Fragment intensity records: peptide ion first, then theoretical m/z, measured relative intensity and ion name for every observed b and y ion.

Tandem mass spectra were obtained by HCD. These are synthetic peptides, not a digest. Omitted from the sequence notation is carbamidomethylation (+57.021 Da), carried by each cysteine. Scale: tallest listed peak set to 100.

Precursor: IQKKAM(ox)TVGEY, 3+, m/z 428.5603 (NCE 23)
* 182.081 -> 66 y1
* 242.150 -> 15 b2
* 311.124 -> 1 y2
* 358.710 -> 1 b6 2+
* 370.245 -> 1 b3
* 409.234 -> 1 b7 2+
* 458.768 -> 11 b8 2+
* 487.279 -> 22 b9 2+
* 551.800 -> 100 b10 2+
* 585.795 -> 1 y10 2+
* 716.412 -> 1 b6
* 916.528 -> 1 b8

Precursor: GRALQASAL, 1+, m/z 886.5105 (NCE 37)
* 214.130 -> 100 b2
* 398.251 -> 55 b4
* 526.310 -> 53 b5
* 755.416 -> 34 b8

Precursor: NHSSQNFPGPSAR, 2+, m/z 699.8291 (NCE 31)
* 175.119 -> 47 y1
* 252.109 -> 94 b2
* 339.141 -> 15 b3
* 426.173 -> 4 b4
* 430.241 -> 6 y4
* 487.262 -> 8 y5
* 554.232 -> 6 b5
* 584.315 -> 75 y6
* 642.808 -> 22 y12 2+
* 731.383 -> 23 y7
* 815.343 -> 12 b7
* 845.426 -> 22 y8
* 973.485 -> 17 y9
* 1060.517 -> 57 y10
* 1147.549 -> 100 y11

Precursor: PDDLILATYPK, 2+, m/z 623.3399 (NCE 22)
* 147.113 -> 3 y1
* 213.087 -> 26 b2
* 244.166 -> 31 y2
* 328.114 -> 33 b3
* 407.229 -> 19 y3
* 441.198 -> 56 b4
* 508.277 -> 18 y4
* 554.282 -> 52 b5
* 579.314 -> 42 y5
* 667.366 -> 24 b6
* 692.398 -> 100 y6
* 738.403 -> 11 b7
* 805.482 -> 64 y7
* 839.451 -> 10 b8
* 918.566 -> 16 y8
* 1002.514 -> 7 b9
* 1033.593 -> 40 y9
* 1148.620 -> 28 y10

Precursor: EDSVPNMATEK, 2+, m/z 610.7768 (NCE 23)
* 147.113 -> 1 y1
* 245.077 -> 5 b2
* 332.109 -> 8 b3
* 377.203 -> 1 y3
* 395.692 -> 17 y7 2+
* 431.177 -> 7 b4
* 445.226 -> 1 y8 2+
* 448.240 -> 2 y4
* 579.281 -> 1 y5
* 693.324 -> 1 y6
* 790.376 -> 100 y7
* 889.445 -> 3 y8
* 976.477 -> 6 y9

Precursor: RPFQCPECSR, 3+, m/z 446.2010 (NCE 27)
* 175.119 -> 3 y1
* 201.118 -> 1 b3 2+
* 211.594 -> 1 y3 2+
* 254.161 -> 36 b2
* 262.151 -> 3 y2
* 265.148 -> 10 b4 2+
* 324.642 -> 31 y5 2+
* 345.163 -> 10 b5 2+
* 393.689 -> 1 b6 2+
* 401.230 -> 18 b3
* 404.657 -> 5 y6 2+
* 422.182 -> 24 y3
* 458.211 -> 1 b7 2+
* 468.687 -> 1 y7 2+
* 529.288 -> 54 b4
* 542.221 -> 1 y8 2+
* 551.224 -> 16 y4
* 648.277 -> 100 y5
* 689.319 -> 17 b5
* 808.308 -> 12 y6
* 915.414 -> 1 b7
* 936.366 -> 1 y7

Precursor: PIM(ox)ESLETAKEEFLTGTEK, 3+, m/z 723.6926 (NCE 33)
* 147.113 -> 42 y1
* 211.144 -> 88 b2
* 276.155 -> 21 y2
* 358.180 -> 61 b3
* 377.203 -> 24 y3
* 434.225 -> 53 y4
* 487.222 -> 30 b4
* 535.272 -> 79 y5
* 574.254 -> 26 b5
* 591.306 -> 36 y10 2+
* 623.305 -> 4 b11 2+
* 648.356 -> 53 y6
* 677.348 -> 27 y12 2+
* 687.338 -> 16 b6
* 687.826 -> 5 b12 2+
* 741.870 -> 8 y13 2+
* 761.361 -> 6 b13 2+
* 795.425 -> 54 y7
* 798.412 -> 18 y14 2+
* 816.381 -> 24 b7
* 841.928 -> 43 y15 2+
* 906.449 -> 70 y16 2+
* 917.428 -> 14 b8
* 924.467 -> 72 y8
* 979.967 -> 97 y17 2+
* 988.466 -> 8 b9
* 1036.509 -> 33 y18 2+
* 1053.510 -> 100 y9
* 1181.605 -> 35 y10
* 1252.642 -> 30 y11
* 1353.690 -> 21 y12
* 1482.732 -> 8 y13

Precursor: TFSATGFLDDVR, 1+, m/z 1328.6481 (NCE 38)
* 175.119 -> 35 y1
* 249.123 -> 9 b2
* 274.187 -> 100 y2
* 336.155 -> 4 b3
* 389.214 -> 13 y3
* 407.193 -> 2 b4
* 504.241 -> 2 y4
* 565.262 -> 2 b6
* 617.325 -> 1 y5
* 821.415 -> 2 y7
* 922.463 -> 1 y8
* 1080.532 -> 1 y10